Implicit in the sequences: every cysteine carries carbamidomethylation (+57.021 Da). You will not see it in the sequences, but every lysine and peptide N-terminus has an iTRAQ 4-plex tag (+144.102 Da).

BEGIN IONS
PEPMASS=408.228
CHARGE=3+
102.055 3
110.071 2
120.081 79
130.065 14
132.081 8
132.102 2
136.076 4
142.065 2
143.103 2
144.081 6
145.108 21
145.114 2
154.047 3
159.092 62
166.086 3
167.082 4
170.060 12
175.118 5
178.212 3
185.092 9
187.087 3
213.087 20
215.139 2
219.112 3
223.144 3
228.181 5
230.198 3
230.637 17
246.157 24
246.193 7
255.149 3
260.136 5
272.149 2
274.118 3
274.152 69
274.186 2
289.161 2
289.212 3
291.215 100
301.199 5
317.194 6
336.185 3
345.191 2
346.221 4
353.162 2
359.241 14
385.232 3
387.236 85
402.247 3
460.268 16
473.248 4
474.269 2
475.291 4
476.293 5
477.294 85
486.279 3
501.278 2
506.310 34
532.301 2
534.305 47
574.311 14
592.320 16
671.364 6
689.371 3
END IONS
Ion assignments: 291.215 (y1), 477.294 (y2), 592.320 (y3), 689.371 (y4), 345.191 (y4^2), 274.152 (b1), 387.236 (b2), 534.305 (b3), 274.186 (y1-NH3), 460.268 (y2-NH3), 230.637 (y2-NH3^2), 574.311 (y3-H2O), 671.364 (y4-H2O), 336.185 (y4-H2O^2), 246.157 (a1), 359.241 (a2), 506.310 (a3), 185.092 (PD-CO internal), 213.087 (PD internal), 102.055 (imm(E)), 120.081 (imm(F)), 159.092 (imm(W)), 145.108 (cleaved tag)
Peptide call: ELFPDWK [secure, 99%]
Formula: C54[13C]6H87N11[15N]2O14 | Calculated monoisotopic mass: 1221.6637 Da | Share of listed intensity explained: 82% | Neutral mass: 1221.662 Da | Order taken from the database: none

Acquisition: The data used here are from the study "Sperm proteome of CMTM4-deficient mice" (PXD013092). Sampled organism(s): Mus musculus. Recorded for this sample: material: sperm; itraq mix: Cmtm4 knockout and wild type. Protein cleavage by trypsin. The peptides were measured on Q Exactive.